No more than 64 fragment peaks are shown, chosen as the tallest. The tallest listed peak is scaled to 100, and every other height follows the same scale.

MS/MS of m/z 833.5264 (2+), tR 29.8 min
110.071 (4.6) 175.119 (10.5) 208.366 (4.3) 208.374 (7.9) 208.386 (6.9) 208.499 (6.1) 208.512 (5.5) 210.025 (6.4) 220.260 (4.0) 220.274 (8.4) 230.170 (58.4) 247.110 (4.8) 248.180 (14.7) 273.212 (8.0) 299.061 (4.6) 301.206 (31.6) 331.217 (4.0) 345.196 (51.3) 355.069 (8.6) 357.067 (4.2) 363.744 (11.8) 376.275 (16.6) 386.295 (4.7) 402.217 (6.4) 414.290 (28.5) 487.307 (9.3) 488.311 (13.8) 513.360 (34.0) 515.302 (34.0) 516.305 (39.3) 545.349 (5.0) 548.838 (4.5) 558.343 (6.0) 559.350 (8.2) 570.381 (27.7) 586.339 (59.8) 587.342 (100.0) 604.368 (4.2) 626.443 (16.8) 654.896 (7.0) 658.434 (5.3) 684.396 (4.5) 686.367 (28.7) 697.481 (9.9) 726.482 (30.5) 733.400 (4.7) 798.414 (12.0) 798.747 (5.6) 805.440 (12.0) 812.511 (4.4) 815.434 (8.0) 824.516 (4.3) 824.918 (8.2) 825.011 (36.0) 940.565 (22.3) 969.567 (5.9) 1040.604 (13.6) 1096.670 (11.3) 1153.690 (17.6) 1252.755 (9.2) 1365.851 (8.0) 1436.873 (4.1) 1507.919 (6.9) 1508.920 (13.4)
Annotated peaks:
376.275	y(1)
570.381	y(3)
726.482	y(4)
969.567	y(6)
1040.604	y(7)
1153.690	y(8)
1252.755	y(9)
1365.851	y(10)
301.206	b(1)
414.290	b(2)
513.360	b(3)
626.443	b(4)
697.481	b(5)
940.565	b(7)
1096.670	b(8)
548.838	b(8)^2
273.212	a(1)
386.295	a(2)
824.516	prec-H2O^2
825.011	prec-NH3^2
230.170	tag ion
Likeliest peptide: [TMT6plex]-ALVLAQDRPPK[TMT6plex]
Certainty: very strong, 99%
Not ruled out: none close
Mods: a TMT 6/10/11-plex tag on the N-terminus and a TMT 6/10/11-plex tag on K11; Calculated mass: 1665.0343 Da; Matched intensity: 41%; Cleavages seen: 8 of 10; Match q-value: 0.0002; Source protein: D-glycero-beta-D-manno-heptose-7-phosphate kinase (rfaE1, A0ABX6NK64); Location: 179-189; Species: Oceanidesulfovibrio marinus; Residues the ladder does not order: Q6-D7

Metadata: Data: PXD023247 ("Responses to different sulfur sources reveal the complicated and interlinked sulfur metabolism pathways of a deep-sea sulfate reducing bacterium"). Sample from Oceanidesulfovibrio marinus. The digesting enzyme was trypsin. Instrument and fragmentation method: Q Exactive Plus, HCD.